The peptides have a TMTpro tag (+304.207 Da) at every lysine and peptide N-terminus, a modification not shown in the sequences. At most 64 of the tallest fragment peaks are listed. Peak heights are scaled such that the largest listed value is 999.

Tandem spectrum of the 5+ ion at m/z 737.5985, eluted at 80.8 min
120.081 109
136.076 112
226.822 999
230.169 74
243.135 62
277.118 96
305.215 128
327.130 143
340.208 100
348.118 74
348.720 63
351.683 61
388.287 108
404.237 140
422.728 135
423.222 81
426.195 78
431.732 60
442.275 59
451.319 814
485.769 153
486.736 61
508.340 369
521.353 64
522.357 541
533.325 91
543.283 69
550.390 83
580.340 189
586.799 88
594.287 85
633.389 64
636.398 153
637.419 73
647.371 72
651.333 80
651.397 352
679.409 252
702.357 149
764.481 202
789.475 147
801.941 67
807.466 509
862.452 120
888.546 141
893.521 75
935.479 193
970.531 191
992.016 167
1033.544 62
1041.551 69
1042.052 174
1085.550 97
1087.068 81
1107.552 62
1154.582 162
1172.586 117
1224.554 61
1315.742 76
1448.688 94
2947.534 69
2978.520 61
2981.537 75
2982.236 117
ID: VENNTLNLTWNHELVPGGDVSVINQQGK, fairly confident
Error: -0.1 ppm
Backbone bonds with an ion: 9 of 27
Source protein: Uncharacterized protein (Bd0498, Q6MQH0)
Residues: 98-125
Taxon: Bdellovibrio bacteriovorus
Order not fixed by the main ion series: V1-E2, N4-T5, L6-E13, P16-Q25
Interpreted peaks: 451.319 is y1 | 508.340 is y2 | 636.398 is y3 | 801.941 is y13++ | 533.325 is b2 | 647.371 is b3 | 862.452 is b5 | 935.479 is b13++ | 992.016 is b14++ | 1041.551 is b15++ | 580.340 is y8-H2O++ | 327.130 is internal PGGD | 426.195 is internal PGGDV | 305.215 is intact tag
Likely also present: FQVQYDSFELEAK (3+), giving 522.357 is y2 | 651.397 is y3 | 679.409 is b3 | 764.481 is y4 | 807.466 is b4 | 893.521 is y5 | 970.531 is b5 | 1085.550 is b6 | 1172.586 is b7

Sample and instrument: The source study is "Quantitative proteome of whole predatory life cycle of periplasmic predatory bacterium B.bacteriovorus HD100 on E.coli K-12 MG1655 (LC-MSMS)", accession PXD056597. Sampled organism(s): Bdellovibrio bacteriovorus HD100. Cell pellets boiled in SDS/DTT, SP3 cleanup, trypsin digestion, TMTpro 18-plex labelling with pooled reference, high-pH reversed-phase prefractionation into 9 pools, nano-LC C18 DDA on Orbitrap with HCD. Sample details: strain: HD100 and K-12 MG1655; material: cell pellet; genotype: wild type; medium: Ca/HEPES buffer. Protease used: trypsin. The mass spectrometer was Orbitrap Fusion Lumos.